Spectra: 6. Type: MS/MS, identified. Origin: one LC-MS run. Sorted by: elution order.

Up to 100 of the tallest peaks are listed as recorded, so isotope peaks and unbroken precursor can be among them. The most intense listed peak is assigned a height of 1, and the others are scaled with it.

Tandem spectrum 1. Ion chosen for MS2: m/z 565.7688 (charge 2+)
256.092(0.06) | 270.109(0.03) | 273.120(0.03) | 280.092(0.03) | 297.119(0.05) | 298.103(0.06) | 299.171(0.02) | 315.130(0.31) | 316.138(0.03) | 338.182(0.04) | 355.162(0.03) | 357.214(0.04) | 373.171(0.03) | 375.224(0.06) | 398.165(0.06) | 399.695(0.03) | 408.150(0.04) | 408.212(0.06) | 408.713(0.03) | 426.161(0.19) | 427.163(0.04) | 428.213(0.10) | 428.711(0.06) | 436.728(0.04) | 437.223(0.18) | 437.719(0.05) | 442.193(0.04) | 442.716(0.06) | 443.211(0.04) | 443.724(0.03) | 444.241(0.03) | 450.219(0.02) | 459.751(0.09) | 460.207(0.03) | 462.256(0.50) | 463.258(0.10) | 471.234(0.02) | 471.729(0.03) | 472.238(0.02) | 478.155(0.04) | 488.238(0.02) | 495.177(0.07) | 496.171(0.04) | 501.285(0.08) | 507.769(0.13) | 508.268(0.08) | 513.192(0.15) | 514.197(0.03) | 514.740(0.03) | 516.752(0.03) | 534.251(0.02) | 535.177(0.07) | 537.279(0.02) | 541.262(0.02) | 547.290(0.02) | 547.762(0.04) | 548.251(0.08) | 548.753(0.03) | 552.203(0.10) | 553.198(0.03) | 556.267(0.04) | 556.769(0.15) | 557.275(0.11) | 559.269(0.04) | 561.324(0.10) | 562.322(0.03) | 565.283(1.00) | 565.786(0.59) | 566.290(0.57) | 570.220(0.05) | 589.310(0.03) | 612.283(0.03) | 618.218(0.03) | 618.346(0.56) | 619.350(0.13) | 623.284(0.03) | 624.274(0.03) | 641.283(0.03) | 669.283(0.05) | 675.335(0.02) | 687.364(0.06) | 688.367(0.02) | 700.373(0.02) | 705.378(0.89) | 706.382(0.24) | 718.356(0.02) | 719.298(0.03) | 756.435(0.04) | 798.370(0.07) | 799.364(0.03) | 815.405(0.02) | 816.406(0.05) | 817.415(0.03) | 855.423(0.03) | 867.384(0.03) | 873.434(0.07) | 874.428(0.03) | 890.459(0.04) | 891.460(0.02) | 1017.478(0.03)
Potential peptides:
1) [-17.0265]-QEGQSGVSEVK (prob. 0.99)
Precursor error: -1.8 ppm
From protein: Isocitrate dehydrogenase [NADP] (icd, Q1D6J3)
Protein positions: 410-420
Fragment assignments:
375.224  y3
462.256  y4
561.324  y5
618.346  y6
705.378  y7
890.459  y9
298.103  b3
426.161  b4
513.192  b5
570.220  b6
669.283  b7
357.214  y3-18
444.241  y4-18
687.364  y7-18
816.406  y8-17
873.434  y9-17
436.728  y9-18^2
437.223  y9-17^2
280.092  b3-18
408.150  b4-18
496.171  b5-17
552.203  b6-18
270.109  a3
398.165  a4
556.769  precursor-18^2
273.120  internal GQS
297.119  internal EGQ-18
315.130  internal EGQ
373.171  internal GVSE
427.163  b4 isotope
463.258  y4 isotope
514.197  b5 isotope
557.275  precursor-18^2 isotope
619.350  y6 isotope
688.367  y7-18 isotope
706.382  y7 isotope
817.415  y8-17 isotope
891.460  y9 isotope

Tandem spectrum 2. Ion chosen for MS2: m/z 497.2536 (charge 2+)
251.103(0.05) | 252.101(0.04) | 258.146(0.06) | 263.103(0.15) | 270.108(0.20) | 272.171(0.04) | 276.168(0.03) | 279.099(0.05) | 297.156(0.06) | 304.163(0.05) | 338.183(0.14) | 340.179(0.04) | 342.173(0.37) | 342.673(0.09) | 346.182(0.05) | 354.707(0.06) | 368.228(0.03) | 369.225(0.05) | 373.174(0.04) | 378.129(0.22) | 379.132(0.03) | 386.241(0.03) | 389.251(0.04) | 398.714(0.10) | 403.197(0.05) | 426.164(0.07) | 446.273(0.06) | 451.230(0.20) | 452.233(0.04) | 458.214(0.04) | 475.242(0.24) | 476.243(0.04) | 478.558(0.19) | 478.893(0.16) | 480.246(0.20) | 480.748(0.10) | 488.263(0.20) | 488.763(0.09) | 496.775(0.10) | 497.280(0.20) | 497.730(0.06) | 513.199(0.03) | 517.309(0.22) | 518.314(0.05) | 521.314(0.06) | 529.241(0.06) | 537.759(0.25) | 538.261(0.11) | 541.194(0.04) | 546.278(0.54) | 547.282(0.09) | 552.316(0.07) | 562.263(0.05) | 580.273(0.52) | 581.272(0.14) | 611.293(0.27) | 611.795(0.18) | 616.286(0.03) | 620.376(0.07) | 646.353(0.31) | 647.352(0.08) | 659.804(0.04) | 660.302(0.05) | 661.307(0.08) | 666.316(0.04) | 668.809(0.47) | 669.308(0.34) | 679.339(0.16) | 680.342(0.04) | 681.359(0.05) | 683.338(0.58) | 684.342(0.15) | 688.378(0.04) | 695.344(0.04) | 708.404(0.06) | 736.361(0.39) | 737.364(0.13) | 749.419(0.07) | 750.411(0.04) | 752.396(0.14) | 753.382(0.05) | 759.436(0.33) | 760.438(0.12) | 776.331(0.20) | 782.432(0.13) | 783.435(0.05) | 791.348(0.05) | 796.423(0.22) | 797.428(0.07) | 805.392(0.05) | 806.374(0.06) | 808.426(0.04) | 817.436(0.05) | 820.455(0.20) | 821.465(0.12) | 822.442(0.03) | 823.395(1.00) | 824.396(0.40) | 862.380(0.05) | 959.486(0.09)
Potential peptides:
1) GLSGVEFER (prob. 0.99)
Precursor error: -0.1 ppm
From protein: Polyketide synthase type I (MXAN_4529, Q1D3S6)
Protein positions: 987-995
Fragment assignments:
304.163  y2
451.230  y3
580.273  y4
679.339  y5
340.179  y5^2
736.361  y6
823.395  y7
258.146  b3
562.263  y4-18
805.392  y7-18
806.374  y7-17
403.197  y7-18^2
297.156  b4-18
452.233  y3 isotope
581.272  y4 isotope
680.342  y5 isotope
737.364  y6 isotope
824.396  y7 isotope
Likely also present: TAAEVFGVAK, 2+, precursor 496.78. Ions: b4 373.174, y6 620.376, y7 749.419, y8 820.455

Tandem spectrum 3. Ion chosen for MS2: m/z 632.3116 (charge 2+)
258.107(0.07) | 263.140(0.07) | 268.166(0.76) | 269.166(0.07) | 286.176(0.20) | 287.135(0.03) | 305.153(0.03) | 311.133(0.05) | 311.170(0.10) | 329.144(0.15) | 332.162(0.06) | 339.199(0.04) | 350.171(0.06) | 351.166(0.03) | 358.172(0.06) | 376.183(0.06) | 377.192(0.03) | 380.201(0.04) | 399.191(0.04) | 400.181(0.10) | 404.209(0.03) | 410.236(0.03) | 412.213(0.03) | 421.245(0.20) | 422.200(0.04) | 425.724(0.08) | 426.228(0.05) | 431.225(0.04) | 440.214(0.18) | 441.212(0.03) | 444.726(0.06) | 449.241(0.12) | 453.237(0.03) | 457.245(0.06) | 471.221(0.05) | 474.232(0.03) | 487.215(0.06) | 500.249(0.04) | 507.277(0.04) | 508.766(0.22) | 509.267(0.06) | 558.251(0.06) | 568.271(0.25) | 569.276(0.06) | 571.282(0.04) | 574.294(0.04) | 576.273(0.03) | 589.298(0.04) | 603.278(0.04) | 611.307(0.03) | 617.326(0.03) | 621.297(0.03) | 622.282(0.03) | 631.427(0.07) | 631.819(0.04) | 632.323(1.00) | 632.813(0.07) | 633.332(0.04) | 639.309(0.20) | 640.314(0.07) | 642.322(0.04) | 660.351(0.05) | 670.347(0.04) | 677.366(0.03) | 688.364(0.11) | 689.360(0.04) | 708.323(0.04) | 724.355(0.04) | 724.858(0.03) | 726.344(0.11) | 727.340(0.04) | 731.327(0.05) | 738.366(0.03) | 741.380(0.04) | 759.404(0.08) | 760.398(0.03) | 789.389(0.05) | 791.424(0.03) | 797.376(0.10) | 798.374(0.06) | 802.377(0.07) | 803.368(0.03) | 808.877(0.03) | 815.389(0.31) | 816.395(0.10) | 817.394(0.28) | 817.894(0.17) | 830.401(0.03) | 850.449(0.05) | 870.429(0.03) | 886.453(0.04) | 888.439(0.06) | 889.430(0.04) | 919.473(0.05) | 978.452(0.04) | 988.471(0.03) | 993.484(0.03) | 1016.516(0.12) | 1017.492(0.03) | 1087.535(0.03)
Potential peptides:
1) VSVYPAAAEQASA (prob. 0.99)
Precursor error: -4.5 ppm
From protein: Large ribosomal subunit protein bL27 (rpmA, Q1DC96)
Protein positions: 79-91
Fragment assignments:
376.183  y4
576.273  y6
815.389  y9
978.452  y10
286.176  b3
449.241  b4
617.326  b6
688.364  b7
759.404  b8
888.439  b9
1016.516  b10
1087.535  b11
358.172  y4-18
487.215  y5-18
558.251  y6-18
797.376  y9-18
268.166  b3-18
431.225  b4-18
670.347  b7-18
741.380  b8-18
870.429  b9-18
421.245  a4
287.135  internal QAS
311.133  internal AEQ-18
311.170  internal PAAA
329.144  internal AEQ
332.162  internal YPA
350.171  internal SVY
400.181  internal AAEQ
440.214  internal PAAAE
568.271  internal PAAAEQ
269.166  b3-18 isotope
569.276  internal PAAAEQ isotope
798.374  y9-18 isotope
816.395  y9 isotope

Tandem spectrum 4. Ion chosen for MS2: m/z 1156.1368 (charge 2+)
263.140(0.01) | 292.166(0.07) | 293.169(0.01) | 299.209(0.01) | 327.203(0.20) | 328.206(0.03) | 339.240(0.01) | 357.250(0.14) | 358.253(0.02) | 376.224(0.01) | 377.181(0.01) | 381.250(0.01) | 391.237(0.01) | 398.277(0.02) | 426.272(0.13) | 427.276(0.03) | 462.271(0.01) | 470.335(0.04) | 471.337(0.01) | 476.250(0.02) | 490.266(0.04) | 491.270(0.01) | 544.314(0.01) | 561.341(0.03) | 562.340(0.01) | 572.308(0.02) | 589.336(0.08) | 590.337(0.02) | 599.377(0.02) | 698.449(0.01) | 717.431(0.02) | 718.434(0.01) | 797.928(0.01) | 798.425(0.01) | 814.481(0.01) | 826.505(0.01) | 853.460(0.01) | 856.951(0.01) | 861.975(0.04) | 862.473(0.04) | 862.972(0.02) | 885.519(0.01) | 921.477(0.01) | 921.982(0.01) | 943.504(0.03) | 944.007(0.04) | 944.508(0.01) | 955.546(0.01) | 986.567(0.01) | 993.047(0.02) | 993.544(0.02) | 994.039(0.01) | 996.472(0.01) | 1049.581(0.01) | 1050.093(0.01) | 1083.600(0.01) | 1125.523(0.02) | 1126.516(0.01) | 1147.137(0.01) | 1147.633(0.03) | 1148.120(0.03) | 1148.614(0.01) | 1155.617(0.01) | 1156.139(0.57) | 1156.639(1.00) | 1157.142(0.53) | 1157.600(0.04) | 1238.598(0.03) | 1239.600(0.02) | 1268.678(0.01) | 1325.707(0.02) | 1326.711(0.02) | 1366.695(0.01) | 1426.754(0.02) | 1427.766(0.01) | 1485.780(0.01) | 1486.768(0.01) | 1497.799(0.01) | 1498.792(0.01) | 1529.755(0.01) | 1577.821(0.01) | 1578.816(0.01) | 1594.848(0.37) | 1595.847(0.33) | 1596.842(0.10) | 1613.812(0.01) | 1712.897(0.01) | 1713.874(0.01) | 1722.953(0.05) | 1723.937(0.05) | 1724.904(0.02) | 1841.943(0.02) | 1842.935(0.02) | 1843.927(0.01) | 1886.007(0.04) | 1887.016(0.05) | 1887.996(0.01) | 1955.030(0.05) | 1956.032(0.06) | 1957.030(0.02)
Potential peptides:
1) VNIVYKPATGNAQEQVELPLK (prob. 0.99)
Precursor error: +0.3 ppm
From protein: Type VI secretion system-associated protein (MXAN_4807, Q1D305)
Protein positions: 13-33
Fragment assignments:
357.250  y3
470.335  y4
599.377  y5
698.449  y6
826.505  y7
955.546  y8
1083.600  y9
1268.678  y11
1325.707  y12
1426.754  y13
1497.799  y14
1594.848  y15
797.928  y15^2
1722.953  y16
861.975  y16^2
1886.007  y17
943.504  y17^2
993.047  y18^2
1049.581  y19^2
327.203  b3
426.272  b4
589.336  b5
717.431  b6
814.481  b7
885.519  b8
986.567  b9
1485.780  b14
1712.897  b16
856.951  b16^2
1841.943  b17
921.477  b17^2
1955.030  b18
339.240  y3-18
1577.821  y15-17
853.460  y16-17^2
572.308  b5-17
299.209  a3
398.277  a4
561.341  a5
1147.137  precursor-18^2
1147.633  precursor-17^2
1156.139  precursor^2
263.140  internal VY
292.166  internal YK
376.224  internal IVY
391.237  internal VYK
490.266  internal NIVY
293.169  internal YK isotope
328.206  b3 isotope
358.253  y3 isotope
427.276  b4 isotope
471.337  y4 isotope
491.270  internal NIVY isotope
562.340  a5 isotope
590.337  b5 isotope
718.434  b6 isotope
798.425  y15^2 isotope
862.473  y16^2 isotope
862.972  y16^2 2nd isotope
921.982  b17^2 isotope
944.007  y17^2 isotope
944.508  y17^2 2nd isotope
993.544  y18^2 isotope
994.039  y18^2 2nd isotope
1156.639  precursor^2 isotope
1157.142  precursor^2 2nd isotope
1326.711  y12 isotope
1427.766  y13 isotope
1498.792  y14 isotope
1578.816  y15-17 isotope
1595.847  y15 isotope
1596.842  y15 2nd isotope
1842.935  b17 isotope
1843.927  b17 2nd isotope
1887.016  y17 isotope
1956.032  b18 isotope
1957.030  b18 2nd isotope

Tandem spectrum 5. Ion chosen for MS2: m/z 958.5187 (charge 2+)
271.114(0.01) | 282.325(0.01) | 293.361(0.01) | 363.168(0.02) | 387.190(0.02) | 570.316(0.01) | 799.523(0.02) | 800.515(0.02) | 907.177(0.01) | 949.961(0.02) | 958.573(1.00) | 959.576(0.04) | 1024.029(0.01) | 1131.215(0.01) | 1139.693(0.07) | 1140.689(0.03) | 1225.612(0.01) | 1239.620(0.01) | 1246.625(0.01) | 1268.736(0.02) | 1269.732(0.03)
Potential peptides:
1) FNTWVEPVGSPPVLVFK (prob. 0.90)
Precursor error: -0.8 ppm
From protein: Lipoprotein (MXAN_1928, Q1DB01)
Protein positions: 620-636
Fragment assignments:
799.523  y7
1139.693  y11
1268.736  y12
363.168  b3
1140.689  y11 isotope
1269.732  y12 isotope

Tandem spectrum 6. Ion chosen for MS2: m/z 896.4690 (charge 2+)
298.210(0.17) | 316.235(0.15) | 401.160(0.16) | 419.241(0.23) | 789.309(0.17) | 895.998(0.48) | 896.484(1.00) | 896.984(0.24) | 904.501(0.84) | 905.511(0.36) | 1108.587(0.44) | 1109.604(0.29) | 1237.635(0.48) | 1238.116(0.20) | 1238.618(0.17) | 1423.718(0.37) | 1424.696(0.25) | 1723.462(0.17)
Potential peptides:
1) LALADAEGFPFLQPFR (prob. 0.90)
Precursor error: -6.8 ppm
From protein: MnmC-like methyltransferase domain-containing protein (MXAN_4584, Q1D3M1)
Protein positions: 111-126
Fragment assignments:
419.241  y3
904.501  y7
1108.587  y9
1237.635  y10
1423.718  y12
298.210  b3
905.511  y7 isotope

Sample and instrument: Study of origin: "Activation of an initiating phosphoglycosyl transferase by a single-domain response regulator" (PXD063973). The sample derives from Myxococcus xanthus DK 1622. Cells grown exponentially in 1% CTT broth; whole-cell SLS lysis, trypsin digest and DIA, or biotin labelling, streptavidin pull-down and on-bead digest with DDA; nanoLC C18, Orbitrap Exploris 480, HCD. Experimental condition: strain: DK1622 background; material: cells. Peptides were generated by digestion with trypsin. Mass spectrometer: Orbitrap Exploris 480. Fragmentation method: HCD.